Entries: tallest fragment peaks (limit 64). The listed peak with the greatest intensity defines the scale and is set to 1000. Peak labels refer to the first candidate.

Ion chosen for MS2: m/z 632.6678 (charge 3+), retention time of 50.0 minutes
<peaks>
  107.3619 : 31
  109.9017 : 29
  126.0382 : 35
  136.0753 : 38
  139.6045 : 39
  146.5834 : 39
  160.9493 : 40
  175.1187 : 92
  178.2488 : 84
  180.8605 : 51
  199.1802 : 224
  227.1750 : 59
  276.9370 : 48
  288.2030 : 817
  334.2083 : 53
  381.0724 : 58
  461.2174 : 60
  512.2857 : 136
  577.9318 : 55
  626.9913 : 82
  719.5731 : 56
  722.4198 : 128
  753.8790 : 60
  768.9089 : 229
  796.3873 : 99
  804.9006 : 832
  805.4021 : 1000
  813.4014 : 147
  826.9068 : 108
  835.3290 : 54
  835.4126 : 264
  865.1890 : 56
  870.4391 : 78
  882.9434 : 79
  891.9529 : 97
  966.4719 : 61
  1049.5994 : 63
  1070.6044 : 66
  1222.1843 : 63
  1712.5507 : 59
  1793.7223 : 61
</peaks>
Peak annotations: 175.12 y1 | 288.20 y2 | 753.88 y13(2+) | 835.41 y14(2+) | 891.95 y15(2+) | 227.18 b2 | 826.91 y14-NH3(2+) | 882.94 y15-H2O(2+) | 199.18 a2 | 626.99 precursor-NH3(3+) | 136.08 Imm-Y
Peptide matches:
#1 IIYSQLAQQVLPTDLR with a calcium ion in place of two protons (+37.947 Da) (unlocalised) - 0.40
Observed mass: 1894.982 Da

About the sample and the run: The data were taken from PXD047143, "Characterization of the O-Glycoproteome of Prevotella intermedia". Sample: Prevotella intermedia ATCC 25611 = DSM 20706. The sample: strain: ATCC 25611. Proteins were proteolysed with trypsin. Data acquired on Orbitrap Fusion Lumos.